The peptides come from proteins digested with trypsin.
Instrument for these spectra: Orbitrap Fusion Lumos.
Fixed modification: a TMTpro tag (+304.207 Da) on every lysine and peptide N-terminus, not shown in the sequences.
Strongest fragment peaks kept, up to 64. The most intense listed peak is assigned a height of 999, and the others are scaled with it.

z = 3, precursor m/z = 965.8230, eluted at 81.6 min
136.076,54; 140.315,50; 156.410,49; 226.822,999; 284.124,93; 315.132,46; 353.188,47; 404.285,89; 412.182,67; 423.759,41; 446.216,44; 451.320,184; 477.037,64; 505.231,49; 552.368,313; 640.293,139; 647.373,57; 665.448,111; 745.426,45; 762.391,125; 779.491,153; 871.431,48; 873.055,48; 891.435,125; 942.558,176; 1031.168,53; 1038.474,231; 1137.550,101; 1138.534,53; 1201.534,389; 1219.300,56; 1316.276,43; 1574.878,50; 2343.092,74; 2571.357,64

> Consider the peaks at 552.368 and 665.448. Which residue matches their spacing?
The two peaks differ by 113.080; this matches leucine or isoleucine (L/I), residue mass 113.084.

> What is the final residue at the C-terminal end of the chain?
K, that is, lysine.

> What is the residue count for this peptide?
Number of residues: 20.

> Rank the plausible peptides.
VNEDEM[Oxidation]YPGEAGIDIYNLTK
Assignment confidence: 99%

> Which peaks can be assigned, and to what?
* 451.32 = y1+
* 552.37 = y2+
* 665.45 = y3+
* 779.49 = y4+
* 942.56 = y5+
* 404.29 = b1+
* 647.37 = b3+
* 762.39 = b4+
* 891.44 = b5+
* 1038.47 = b6+
* 1201.53 = b7+
* 284.12 = int PGE
* 315.13 = int GEAG
* 412.18 = int PGEAG
* 136.08 = imm(Y)

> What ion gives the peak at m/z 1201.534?
Peak at m/z 1201.534, assigned b7+: the first 7 residues (VNEDEMY), charge 1+.

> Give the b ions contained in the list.
b1, b3, b4, b5, b6 and b7.

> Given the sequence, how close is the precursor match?
-1.1 ppm, based on a calculated m/z of 965.8241.

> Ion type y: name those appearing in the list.
y1, y2, y3, y4 and y5.